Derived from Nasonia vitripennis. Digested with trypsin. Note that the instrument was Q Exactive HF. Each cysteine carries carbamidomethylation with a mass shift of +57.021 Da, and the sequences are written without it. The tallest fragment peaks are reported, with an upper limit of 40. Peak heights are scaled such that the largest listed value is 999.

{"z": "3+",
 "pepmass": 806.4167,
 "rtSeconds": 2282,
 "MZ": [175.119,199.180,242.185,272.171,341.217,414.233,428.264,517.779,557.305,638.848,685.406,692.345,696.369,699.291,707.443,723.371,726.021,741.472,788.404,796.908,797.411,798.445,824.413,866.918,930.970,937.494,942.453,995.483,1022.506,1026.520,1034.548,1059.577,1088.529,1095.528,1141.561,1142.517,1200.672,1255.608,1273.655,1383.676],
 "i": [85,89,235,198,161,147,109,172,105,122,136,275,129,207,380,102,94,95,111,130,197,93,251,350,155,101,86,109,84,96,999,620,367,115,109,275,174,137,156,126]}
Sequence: LKWEKPEDDGGKPITGYQVEK, almost certain
Modified residues: none
Calculated mass: 2416.2274 Da
Error: +0.3 ppm
Backbone bonds with an ion: 11 of 20
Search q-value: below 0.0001
Measured neutral mass: 2416.228 Da
Residues whose order the peaks leave open: L1-K2, P6-D8, G16-K21
Assigned peaks:
y9	1034.548
y19++	1088.529
y16++	866.918
b12++	692.345
y7	824.413
b2	242.185
b14++	797.411
y9++	517.779
y17++	930.970
b11	1255.608
b5	685.406
y13++	696.369
b12	1383.676
y12++	638.848
b14-H2O++	788.404
b3	428.264
b9	1141.561
y18++	995.483
b4	557.305
y6	723.371
y8	937.494
b8	1026.520
y19+++	726.021